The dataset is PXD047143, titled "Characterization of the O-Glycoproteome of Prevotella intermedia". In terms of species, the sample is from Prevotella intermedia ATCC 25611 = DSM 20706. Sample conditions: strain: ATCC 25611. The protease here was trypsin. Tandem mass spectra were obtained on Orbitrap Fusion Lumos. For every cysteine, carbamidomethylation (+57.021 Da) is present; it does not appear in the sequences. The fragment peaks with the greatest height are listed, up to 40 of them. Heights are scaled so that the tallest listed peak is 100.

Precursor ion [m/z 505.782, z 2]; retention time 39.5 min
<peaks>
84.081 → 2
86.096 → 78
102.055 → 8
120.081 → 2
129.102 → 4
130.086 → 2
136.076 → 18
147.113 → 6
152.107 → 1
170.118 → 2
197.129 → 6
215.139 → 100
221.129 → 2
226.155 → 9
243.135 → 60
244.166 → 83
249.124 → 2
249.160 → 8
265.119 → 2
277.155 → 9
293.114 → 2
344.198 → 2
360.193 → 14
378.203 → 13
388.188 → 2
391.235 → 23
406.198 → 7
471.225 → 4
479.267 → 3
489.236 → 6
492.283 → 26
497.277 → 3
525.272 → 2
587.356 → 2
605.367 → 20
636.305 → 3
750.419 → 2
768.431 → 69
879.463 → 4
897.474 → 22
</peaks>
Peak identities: y1 = 147.11, y2 = 244.17, y3 = 391.24, y4 = 492.28, y5 = 605.37, y6 = 768.43, y7 = 897.47, b2 = 243.14, b3 = 406.20, y1-18 = 129.10, y1-17 = 130.09, y2-18 = 226.16, y5-18 = 587.36, y6-18 = 750.42, y7-18 = 879.46, b3-18 = 388.19, a2 = 215.14, a3 = 378.20, internal TF-28 = 221.13, internal TF = 249.12, internal YL-28 = 249.16, internal EY-28 = 265.12, internal YL = 277.16, internal EY = 293.11, internal YLTF = 525.27, immonium K-17 = 84.08, immonium L/I = 86.10, immonium E = 102.06, immonium F = 120.08, immonium Y = 136.08
Possible identities: {"LEYLTFPK": 0.99}
Modified residues: none; Theoretical neutral mass: 1009.5484 Da; Explained intensity: 93%; Bonds covered: 7 of 7; Precursor neutral mass: 1009.549 Da